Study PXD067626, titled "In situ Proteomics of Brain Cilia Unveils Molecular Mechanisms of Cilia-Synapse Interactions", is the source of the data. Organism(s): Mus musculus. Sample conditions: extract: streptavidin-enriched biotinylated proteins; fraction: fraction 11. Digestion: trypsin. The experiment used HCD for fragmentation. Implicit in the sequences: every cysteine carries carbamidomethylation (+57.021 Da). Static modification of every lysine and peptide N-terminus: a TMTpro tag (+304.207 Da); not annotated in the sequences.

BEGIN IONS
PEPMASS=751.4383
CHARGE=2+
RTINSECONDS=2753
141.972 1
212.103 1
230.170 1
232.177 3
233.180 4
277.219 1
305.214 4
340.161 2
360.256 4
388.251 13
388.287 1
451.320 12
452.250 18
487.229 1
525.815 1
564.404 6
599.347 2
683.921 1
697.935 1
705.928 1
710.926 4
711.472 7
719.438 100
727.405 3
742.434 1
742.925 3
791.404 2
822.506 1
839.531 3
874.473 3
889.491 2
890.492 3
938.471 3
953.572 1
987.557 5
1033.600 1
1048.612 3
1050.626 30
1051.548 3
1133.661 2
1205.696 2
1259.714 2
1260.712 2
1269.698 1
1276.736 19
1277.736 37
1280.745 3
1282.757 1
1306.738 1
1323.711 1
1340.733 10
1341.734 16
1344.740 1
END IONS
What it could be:
1. M[+15.9949]PNQFLK [0.99]
Modifications: oxidation on M1
Chemical formula: C56[13C]14H114N12[15N]4O17S
Calculated mass: 1500.8620 Da
Precursor mass error: +0.1 ppm
Backbone bonds with an ion: 6 of 6
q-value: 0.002
Organism: Mus musculus
Residues the ladder does not order: none
Ion assignments:
305.214,whole tag
340.161,PNQ internal
451.320,y1
452.250,b1
487.229,PNQF internal
525.815,y6++
564.404,y2
599.347,b3-CH4SO
711.472,y3
719.438,prec-CH4SO++
727.405,b4-CH4SO
742.434,prec-H2O++
742.925,prec-NH3++
791.404,b4
822.506,y4-NH3
839.531,y4
874.473,b5-CH4SO
938.471,b5
953.572,y5
987.557,b6-CH4SO
1033.600,y6-NH3
1050.626,y6
1051.548,b6